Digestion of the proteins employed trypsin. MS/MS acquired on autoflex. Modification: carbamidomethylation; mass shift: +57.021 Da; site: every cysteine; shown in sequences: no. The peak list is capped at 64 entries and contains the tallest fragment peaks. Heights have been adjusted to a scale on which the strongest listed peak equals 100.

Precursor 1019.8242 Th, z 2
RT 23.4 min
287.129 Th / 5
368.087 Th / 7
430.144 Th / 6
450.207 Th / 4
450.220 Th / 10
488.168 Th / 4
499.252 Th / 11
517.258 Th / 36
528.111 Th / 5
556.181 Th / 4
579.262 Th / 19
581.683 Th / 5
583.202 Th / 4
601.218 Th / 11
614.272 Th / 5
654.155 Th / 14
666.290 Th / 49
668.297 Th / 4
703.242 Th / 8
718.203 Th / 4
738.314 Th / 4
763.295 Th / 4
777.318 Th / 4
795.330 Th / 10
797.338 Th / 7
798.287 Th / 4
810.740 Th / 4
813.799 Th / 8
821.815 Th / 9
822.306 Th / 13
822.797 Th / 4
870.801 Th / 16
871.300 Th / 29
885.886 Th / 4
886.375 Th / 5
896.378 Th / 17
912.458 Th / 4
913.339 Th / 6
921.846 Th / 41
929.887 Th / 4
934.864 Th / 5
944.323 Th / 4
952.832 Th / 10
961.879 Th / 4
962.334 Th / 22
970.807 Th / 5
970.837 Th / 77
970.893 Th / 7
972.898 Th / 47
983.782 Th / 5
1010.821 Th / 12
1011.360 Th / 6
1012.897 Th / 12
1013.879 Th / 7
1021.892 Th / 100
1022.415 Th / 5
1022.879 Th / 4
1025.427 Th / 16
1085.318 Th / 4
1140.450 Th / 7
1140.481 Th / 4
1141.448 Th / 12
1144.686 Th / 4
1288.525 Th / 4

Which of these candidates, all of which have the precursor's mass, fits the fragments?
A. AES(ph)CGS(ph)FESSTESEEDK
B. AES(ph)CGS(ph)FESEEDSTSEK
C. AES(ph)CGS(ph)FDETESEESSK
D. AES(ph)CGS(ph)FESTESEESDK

C, AES(ph)CGS(ph)FDETESEESSK.

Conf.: 99%
Peaks accounted for: 450.220 (y4+); 579.262 (y5+); 666.290 (y6+); 795.330 (y7+); 896.378 (y8+); 1025.427 (y9+); 1140.450 (y10+); 368.087 (b3+); 528.111 (b4+); 777.318 (y7-H2O+); 870.801 (y15-H3PO4++); 430.144 (b4-H3PO4+); 654.155 (b6-H3PO4+); 970.837 (prec-H3PO4++); 1010.821 (prec-H2O++); 871.300 (y15-H3PO4++ iso1)